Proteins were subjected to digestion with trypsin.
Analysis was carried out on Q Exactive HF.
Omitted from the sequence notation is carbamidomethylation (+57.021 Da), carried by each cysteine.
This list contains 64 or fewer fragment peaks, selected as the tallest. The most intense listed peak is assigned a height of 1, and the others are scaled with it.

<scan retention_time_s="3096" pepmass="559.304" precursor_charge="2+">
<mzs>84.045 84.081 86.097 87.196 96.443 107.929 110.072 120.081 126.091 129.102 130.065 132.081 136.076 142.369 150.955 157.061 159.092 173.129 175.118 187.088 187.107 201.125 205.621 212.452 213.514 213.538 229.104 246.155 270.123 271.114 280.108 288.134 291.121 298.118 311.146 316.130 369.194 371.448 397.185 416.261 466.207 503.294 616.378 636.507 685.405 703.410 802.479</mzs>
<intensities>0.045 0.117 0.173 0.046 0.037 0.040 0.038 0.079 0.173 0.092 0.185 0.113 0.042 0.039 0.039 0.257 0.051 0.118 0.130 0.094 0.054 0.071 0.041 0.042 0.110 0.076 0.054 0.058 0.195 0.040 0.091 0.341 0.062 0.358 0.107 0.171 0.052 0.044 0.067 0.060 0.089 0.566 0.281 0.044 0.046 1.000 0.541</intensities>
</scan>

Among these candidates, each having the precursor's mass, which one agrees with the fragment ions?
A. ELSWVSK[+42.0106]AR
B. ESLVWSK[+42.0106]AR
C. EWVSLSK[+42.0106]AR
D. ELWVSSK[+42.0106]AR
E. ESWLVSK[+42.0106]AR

EWVSLSK[+42.0106]AR, choice C. Ion matches (b and y): 4 for A, 4 for B, 8 for C, 4 for D and 4 for E.

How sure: 0.99
Annotated peaks:
175.118 y1
246.155 y2
416.261 y3
503.294 y4
616.378 y5
703.410 y6
802.479 y7
316.130 b2
685.405 y6-H2O
298.118 b2-H2O
397.185 b3-H2O
288.134 a2
173.129 internal SL-CO
187.107 internal VS
201.125 internal SL
84.045 immonium E-H2O
86.097 immonium L/I
126.091 immonium K(ac)-NH3
159.092 immonium W